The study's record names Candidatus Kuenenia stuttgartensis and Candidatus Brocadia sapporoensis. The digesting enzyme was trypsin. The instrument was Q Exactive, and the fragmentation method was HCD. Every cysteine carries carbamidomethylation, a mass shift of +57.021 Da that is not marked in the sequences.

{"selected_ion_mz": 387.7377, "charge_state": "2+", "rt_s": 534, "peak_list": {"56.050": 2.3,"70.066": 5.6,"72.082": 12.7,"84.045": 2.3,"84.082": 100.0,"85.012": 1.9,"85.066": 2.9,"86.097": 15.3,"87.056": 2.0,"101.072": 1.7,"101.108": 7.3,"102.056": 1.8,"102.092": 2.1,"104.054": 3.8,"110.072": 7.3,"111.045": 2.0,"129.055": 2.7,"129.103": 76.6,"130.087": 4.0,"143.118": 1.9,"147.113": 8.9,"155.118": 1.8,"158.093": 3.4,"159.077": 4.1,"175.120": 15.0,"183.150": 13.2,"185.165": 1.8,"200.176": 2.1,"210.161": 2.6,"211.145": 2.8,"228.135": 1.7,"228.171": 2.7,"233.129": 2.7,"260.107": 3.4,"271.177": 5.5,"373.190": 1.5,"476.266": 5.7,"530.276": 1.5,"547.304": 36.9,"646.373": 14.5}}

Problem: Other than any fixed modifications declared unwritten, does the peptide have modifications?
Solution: No modification to report.

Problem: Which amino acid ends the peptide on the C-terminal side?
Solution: R = arginine.

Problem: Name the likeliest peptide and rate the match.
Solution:
1. KVAGMLR | very strong

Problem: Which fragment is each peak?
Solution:
immonium K-NH3 84.082
y5 547.304
immonium L/I 86.097
y1 175.120
y6 646.373
immonium V 72.082
a1 101.108
y4 476.266
y2-NH3 271.177
immonium M 104.054
y1-NH3 158.093
internal AGM 260.107
b2-NH3 211.145
b2 228.171
b2-H2O 210.161
a2 200.176
internal VAG 228.135
internal AGML 373.190
y5-NH3 530.276

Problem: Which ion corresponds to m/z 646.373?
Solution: The peak at m/z 646.373 is y6: the last 6 residues (VAGMLR), charge 1+.

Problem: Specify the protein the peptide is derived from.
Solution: ATP synthase subunit alpha (atpA, Q1Q3H2, Kuenenia stuttgartiensis), residues 377 to 383.

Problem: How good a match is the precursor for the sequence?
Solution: The calculated value is m/z 387.7364, and the resulting error is +3.4 ppm.

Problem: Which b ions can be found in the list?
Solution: b2.